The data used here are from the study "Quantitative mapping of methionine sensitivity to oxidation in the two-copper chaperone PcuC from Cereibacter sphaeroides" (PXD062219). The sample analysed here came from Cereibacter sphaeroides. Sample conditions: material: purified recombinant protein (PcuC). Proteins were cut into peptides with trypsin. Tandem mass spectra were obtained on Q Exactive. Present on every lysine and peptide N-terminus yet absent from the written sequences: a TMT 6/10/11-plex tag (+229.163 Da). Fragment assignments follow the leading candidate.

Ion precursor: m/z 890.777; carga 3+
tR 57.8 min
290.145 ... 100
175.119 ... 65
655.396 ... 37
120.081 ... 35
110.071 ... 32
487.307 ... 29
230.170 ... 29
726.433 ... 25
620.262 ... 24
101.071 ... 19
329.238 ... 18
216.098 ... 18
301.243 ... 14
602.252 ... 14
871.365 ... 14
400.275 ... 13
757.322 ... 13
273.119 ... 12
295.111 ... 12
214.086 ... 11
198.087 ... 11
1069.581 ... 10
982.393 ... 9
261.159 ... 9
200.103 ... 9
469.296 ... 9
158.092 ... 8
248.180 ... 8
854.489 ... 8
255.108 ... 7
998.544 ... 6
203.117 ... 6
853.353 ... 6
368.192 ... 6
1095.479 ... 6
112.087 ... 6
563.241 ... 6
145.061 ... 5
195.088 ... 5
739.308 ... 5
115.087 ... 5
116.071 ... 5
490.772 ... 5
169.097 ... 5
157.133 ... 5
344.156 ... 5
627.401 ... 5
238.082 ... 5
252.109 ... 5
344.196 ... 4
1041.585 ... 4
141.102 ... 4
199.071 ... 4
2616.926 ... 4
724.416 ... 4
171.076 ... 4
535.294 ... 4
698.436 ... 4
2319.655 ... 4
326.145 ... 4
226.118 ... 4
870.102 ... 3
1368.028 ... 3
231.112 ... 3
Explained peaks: -
Ranking: unknown
Observed mass: 2669.309 Da